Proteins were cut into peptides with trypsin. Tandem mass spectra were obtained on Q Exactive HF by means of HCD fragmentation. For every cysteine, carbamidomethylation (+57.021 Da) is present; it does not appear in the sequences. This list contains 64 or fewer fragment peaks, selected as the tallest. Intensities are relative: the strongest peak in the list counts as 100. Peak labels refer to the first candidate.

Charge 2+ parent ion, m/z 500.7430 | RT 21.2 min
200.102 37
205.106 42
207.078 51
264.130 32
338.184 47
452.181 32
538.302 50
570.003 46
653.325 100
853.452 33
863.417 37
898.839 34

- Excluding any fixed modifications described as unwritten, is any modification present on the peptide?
  Yes. Reportable: oxidation on M1 and lactylation on K5.

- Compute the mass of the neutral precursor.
  With 1.00728 as the proton mass, (m/z − 1.00728) × 2 = 999.471 Da.

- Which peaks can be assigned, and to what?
  653.325 (y4), 207.078 (a2), 538.302 (y3), 338.184 (y2), 853.452 (y6)

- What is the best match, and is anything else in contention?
  M[Oxidation]SLDK[Lactyl]YR
P(correct): 0.90

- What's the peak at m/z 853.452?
  mz=853.452; ion=y6; description=the last 6 residues (SLDKYR), charge 1+

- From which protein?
  Cyclin-T2 (CCNT2, O60583), residues 434 to 440.

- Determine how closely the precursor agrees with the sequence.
  We calculate m/z 500.7420, so the error is +1.9 ppm.